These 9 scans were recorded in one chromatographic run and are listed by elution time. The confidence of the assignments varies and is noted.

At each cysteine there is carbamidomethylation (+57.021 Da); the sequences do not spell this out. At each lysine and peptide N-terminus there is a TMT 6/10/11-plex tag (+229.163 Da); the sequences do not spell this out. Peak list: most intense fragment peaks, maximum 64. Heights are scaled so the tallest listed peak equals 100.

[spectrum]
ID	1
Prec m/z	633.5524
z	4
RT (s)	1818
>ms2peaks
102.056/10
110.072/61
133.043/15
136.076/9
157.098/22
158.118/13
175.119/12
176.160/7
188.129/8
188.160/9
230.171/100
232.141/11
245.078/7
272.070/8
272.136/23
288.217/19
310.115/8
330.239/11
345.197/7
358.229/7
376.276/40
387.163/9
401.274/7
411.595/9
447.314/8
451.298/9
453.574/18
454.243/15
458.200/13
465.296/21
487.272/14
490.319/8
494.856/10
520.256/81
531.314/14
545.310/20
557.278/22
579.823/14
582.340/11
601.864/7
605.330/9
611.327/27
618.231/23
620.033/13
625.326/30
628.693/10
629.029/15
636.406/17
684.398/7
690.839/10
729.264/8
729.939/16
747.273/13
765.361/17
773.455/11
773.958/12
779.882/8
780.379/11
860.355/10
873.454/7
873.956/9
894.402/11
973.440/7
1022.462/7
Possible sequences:
* VNKECCHGDLLECADD(-18.01)R 0.85
Taxon: Mus musculus; Precursor neutral mass: 2530.180 Da
Identified fragments:
imm. E 102.06
imm. H 110.07
imm. C(cam) 133.04
y1+ 175.12
tag ion 230.17
y2+ 272.14
internal-HGD 310.12
y3+ 387.16
y4+ 458.20
b4++ 465.30
b9+++ 520.26
b5++ 545.31
y5+ 618.23
b6++ 625.33
y6-H2O+ 729.26
y6+ 747.27
b9++ 779.88
b9++ 13C 780.38
y7+ 860.36
y8+ 973.44

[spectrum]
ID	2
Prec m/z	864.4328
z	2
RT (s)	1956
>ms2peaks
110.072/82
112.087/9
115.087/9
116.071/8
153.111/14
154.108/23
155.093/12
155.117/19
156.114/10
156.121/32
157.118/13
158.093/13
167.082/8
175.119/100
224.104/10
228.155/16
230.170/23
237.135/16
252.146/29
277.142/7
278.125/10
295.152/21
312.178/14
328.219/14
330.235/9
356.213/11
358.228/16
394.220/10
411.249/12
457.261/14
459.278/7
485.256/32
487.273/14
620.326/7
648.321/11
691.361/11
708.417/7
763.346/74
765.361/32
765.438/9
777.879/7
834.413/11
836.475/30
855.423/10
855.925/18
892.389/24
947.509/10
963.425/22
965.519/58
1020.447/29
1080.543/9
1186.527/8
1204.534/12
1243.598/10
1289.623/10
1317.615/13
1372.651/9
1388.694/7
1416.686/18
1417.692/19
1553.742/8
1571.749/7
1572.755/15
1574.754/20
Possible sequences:
* QEYDES(-18.01)GPSIVHR 0.60
* QEYDE(-18.01)SGPSIVHR 0.25
Too few site-determining ions to place the modification firmly.
Precursor neutral mass: 1726.851 Da
Identified fragments for the first candidate:
imm. H 110.07
imm. R-NH3 112.09
y1-NH3+ 158.09
y1+ 175.12
internal-S(-18.01)GP 224.10
tag ion 230.17
internal-VH 237.14
y2-NH3+ 295.15
y2+ 312.18
a1+ 330.24
b1+ 358.23
y3-NH3+ 394.22
y3+ 411.25
a2+ 459.28
b2+ 487.27
y6+ 708.42
b4+ 765.36
y7+ 765.44
prec-H2O++ 855.42
prec-NH3++ 855.93
b6+ 963.43
b7+ 1020.45
b9-H2O+ 1186.53
b9+ 1204.53
a10+ 1289.62
b10+ 1317.62
a11+ 1388.69
b11+ 1416.69
b11+ 13C 1417.69
b12+ 1553.74

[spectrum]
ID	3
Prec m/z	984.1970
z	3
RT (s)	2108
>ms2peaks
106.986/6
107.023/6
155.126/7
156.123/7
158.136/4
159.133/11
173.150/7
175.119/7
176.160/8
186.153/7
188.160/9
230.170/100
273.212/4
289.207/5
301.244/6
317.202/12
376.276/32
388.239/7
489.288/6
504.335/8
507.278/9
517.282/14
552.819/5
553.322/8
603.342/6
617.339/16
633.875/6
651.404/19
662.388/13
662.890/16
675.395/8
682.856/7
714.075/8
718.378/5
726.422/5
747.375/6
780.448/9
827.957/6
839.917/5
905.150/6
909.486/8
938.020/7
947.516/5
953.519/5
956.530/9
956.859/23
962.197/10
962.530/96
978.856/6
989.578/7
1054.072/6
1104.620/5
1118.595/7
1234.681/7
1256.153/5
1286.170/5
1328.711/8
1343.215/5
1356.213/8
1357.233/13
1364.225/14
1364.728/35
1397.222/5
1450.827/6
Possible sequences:
* SAETEKEMATM(+15.99)KEEFQK selected as M+1 0.98
Precursor neutral mass: 2949.569 Da (M+1 peak)
Identified fragments:
tag ion 230.17
a1+ 289.21
b1+ 317.20
y1+ 376.28
b2+ 388.24
a3+ 489.29
y2+ 504.34
b3+ 517.28
b6++ 552.82
b6++ 13C 553.32
b7++ 617.34
y6++ 633.88
y3+ 651.40
b8++ 682.86
b9++ 718.38
b5+ 747.38
y4+ 780.45
y5+ 909.49
prec-CH4SO+++ 962.53
b6+ 1104.62
y8-CH4SO+ 1450.83

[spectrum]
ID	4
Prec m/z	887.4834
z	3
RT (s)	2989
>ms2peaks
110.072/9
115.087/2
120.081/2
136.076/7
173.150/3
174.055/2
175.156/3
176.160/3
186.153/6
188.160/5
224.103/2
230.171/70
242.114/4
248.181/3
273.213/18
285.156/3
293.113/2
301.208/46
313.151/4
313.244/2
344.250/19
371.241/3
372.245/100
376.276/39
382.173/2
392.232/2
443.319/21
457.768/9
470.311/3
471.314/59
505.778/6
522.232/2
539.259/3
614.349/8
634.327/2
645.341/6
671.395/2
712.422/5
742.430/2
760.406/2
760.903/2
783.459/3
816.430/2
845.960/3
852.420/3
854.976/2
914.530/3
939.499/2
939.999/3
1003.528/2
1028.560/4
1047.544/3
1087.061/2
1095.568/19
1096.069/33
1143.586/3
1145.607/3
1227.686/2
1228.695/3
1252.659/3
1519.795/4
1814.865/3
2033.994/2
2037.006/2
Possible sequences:
* AAVPSGASTGIYEALELRD(-18.01)GDK 0.45
* AAVPSGASTGIYEALELRDGD(-18.01)K 0.45
Too few site-determining ions to place the modification firmly.
Precursor neutral mass: 2659.428 Da
Identified fragments for the first candidate:
imm. Y 136.08
internal-PSG-H2O 224.10
tag ion 230.17
internal-PSG 242.11
a1+ 273.21
internal-YE 293.11
b1+ 301.21
internal-PSGA 313.15
a2+ 344.25
b2+ 372.25
y1+ 376.28
a3+ 443.32
y6++ 457.77
b3+ 471.31
y9++ 614.35
y4+ 645.34
b6+ 712.42
y11++ 760.41
y11++ 13C 760.90
b7+ 783.46
y6+ 914.53
y15++ 939.50
y15++ 13C 940.00
y17++ 1003.53
b10+ 1028.56
y19-NH3++ 1087.06
y19++ 1095.57
y19++ 13C 1096.07
y9+ 1227.69
y9+ 13C 1228.70
y11+ 1519.80

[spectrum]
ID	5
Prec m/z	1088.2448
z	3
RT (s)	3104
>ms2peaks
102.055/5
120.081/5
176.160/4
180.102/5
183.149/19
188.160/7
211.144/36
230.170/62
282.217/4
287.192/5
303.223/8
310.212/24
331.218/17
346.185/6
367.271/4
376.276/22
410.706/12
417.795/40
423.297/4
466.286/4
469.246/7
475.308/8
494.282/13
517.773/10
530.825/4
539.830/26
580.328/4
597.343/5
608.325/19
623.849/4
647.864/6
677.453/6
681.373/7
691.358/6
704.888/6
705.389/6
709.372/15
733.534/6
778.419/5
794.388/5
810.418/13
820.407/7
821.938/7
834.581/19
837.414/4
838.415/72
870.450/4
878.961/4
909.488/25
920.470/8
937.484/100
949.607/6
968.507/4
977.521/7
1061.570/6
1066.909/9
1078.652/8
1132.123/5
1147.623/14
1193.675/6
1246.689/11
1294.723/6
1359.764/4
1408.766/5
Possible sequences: none found
Precursor neutral mass: 3261.713 Da

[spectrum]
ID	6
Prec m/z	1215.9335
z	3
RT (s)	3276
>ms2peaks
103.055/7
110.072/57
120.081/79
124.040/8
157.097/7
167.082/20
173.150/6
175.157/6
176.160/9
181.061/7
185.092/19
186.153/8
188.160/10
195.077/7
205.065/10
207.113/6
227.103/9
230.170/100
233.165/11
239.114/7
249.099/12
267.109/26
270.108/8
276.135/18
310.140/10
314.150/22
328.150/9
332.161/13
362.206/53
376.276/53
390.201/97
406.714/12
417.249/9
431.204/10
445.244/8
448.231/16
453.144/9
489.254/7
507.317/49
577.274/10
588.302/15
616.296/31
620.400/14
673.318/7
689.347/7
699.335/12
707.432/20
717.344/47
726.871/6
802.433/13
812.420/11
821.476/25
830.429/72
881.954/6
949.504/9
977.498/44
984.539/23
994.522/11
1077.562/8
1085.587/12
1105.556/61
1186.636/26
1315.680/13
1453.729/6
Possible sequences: unknown
Precursor neutral mass: 3644.779 Da

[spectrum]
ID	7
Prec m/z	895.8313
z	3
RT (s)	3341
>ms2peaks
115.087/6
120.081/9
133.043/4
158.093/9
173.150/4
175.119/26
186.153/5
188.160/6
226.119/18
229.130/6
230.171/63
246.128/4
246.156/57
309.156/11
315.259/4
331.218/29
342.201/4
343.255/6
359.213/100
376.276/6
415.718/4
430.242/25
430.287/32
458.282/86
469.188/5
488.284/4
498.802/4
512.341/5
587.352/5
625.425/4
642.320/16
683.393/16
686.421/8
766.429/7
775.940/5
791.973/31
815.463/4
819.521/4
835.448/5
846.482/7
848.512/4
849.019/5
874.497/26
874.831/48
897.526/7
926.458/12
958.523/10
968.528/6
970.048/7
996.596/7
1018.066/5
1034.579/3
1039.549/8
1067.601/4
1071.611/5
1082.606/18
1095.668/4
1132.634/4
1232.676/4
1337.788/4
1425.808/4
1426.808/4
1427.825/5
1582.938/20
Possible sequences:
* EVPQM(+15.99)CIPGKIE(+14.02)EVVLEAR 0.85
Taxon: Mus musculus; Precursor neutral mass: 2684.472 Da
Identified fragments:
imm. C(cam) 133.04
y1-NH3+ 158.09
y1+ 175.12
internal-PQ 226.12
y2-NH3+ 229.13
tag ion 230.17
y2+ 246.16
a1+ 331.22
internal-VLE 342.20
b1+ 359.21
a2+ 430.29
b2+ 458.28
y4+ 488.28
internal-PGK 512.34
y5+ 587.35
internal-IPGK 625.43
b4+ 683.39
y6+ 686.42
b5-CH4SO+ 766.43
y12++ 791.97
y7+ 815.46
y13++ 848.51
y13++ 13C 849.02
prec-CH4SO+++ 874.50
prec-CH4SO+++ 13C 874.83
internal-PGKIE(+14.02)E 897.53
b6-CH4SO+ 926.46
y8+ 958.52
b7-CH4SO+ 1039.55
y9+ 1071.61
y12+ 1582.94

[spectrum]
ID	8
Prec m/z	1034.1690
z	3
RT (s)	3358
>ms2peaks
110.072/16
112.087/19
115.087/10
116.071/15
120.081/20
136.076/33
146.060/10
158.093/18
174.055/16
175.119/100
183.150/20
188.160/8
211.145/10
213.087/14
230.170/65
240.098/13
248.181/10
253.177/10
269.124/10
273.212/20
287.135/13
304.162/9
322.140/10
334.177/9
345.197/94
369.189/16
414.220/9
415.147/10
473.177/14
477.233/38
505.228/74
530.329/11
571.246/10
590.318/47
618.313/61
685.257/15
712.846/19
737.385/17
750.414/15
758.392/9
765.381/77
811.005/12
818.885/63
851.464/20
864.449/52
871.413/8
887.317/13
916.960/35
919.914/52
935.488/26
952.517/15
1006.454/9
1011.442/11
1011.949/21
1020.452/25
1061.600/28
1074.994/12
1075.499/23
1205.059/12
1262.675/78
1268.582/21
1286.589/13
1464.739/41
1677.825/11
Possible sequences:
* DCIFVAW(+31.99)DRPDSDGGSPITGYLIER 0.90
Taxon: Mus musculus; Precursor neutral mass: 3099.485 Da
Identified fragments:
imm. R-NH3 112.09
imm. F 120.08
imm. Y 136.08
y1-NH3+ 158.09
y1+ 175.12
internal-PI-CO 183.15
internal-PI 211.15
internal-PD 213.09
tag ion 230.17
y2-NH3+ 287.14
y2+ 304.16
internal-TGY 322.14
internal-GYL 334.18
b1+ 345.20
internal-DRP 369.19
internal-PDSD 415.15
a2+ 477.23
b2+ 505.23
y4+ 530.33
a3+ 590.32
b3+ 618.31
b9++ 712.85
a4+ 737.39
y6+ 750.41
b4+ 765.38
b11++ 818.89
y7+ 851.46
b5+ 864.45
y17++ 916.96
b13++ 919.91
b6+ 935.49
b16-H2O++ 1011.44
b16-NH3++ 1011.95
b16++ 1020.45
y9+ 1061.60
y19-NH3++ 1074.99
y19-NH3++ 13C 1075.50
y12+ 1262.68
b8+ 1268.58
y14+ 1464.74

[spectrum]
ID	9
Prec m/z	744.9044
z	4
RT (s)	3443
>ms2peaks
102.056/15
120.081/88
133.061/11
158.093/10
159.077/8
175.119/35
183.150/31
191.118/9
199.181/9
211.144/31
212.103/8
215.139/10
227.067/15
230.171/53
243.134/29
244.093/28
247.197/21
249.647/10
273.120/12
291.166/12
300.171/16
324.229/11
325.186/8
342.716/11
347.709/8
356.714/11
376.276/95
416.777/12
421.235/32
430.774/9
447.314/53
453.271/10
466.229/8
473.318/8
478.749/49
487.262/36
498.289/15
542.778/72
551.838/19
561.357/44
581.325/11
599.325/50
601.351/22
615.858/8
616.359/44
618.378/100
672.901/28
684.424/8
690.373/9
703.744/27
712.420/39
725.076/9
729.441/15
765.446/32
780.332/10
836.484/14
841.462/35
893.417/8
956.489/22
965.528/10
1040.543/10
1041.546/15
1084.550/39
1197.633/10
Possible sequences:
* M(+15.99)QGTLEDQIIQANPLLEAFGNAK selected as M+1 0.85
Taxon: Mus musculus; Precursor neutral mass: 2975.588 Da (M+1 peak)
Identified fragments:
imm. E 102.06
imm. F 120.08
tag ion 230.17
internal-PLL 324.23
internal-NPL 325.19
y1+ 376.28
y2+ 447.31
internal-PLLE 453.27
b3-CH4SO+ 498.29
y3+ 561.36
y4-NH3+ 601.35
y4+ 618.38
b5-CH4SO+ 712.42
y5+ 765.45
y6+ 836.48
b6-CH4SO+ 841.46
b7-CH4SO+ 956.49
y7+ 965.53
b8-CH4SO+ 1084.55
b9-CH4SO+ 1197.63

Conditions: Sample: Mus musculus. Experimental condition: strain: C57BL/6 background; material: tibialis anterior muscle; health: mixed: healthy and Duchenne muscular dystrophy models; time: 16 weeks of age; multiplexed genotypes: wild type, mdx, mdx52 (3 mice each); fraction: IEF fraction 63. Protease used: trypsin. The fragmentation method was HCD, and the measurements were made on Q Exactive.